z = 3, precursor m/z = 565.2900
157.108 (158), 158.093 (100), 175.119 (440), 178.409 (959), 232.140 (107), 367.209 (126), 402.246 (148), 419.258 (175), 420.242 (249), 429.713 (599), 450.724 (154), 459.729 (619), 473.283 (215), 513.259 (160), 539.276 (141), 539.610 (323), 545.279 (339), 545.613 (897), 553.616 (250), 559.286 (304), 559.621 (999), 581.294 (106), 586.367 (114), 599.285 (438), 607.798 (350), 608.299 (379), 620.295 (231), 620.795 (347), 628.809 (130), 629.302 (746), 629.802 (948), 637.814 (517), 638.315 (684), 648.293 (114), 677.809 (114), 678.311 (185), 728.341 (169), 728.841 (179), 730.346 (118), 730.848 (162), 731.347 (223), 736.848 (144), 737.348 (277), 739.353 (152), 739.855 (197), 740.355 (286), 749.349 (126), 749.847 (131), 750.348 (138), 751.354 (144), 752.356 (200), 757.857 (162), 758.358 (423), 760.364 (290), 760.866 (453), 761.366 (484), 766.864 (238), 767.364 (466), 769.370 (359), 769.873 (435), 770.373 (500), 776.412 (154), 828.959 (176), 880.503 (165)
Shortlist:
1. (+304.21)-DNLEFFLAGIGR, carrying a calcium ion in place of two protons (+37.947 Da) at an undetermined site	90%
Protein: Fatty acid synthase (FASN, P49327)
Organism: Homo sapiens
Peak labels: 175.119 [y1], 232.140 [y2], 402.246 [y4], 473.283 [y5], 586.367 [y6], 880.503 [y8], 637.814 [y11(2+)], 420.242 [b1], 157.108 [y1-H2O], 158.093 [y1-NH3], 628.809 [y11-H2O(2+)], 629.302 [y11-NH3(2+)], 559.286 [precursor-H2O(3+)], 629.802 [y11-NH3(2+) isotope], 638.315 [y11(2+) isotope]

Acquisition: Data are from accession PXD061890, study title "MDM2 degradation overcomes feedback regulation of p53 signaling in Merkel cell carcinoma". The sample analysed here came from Homo sapiens. The digesting enzyme was trypsin. Fragmentation: HCD; instrument: Orbitrap Fusion Lumos.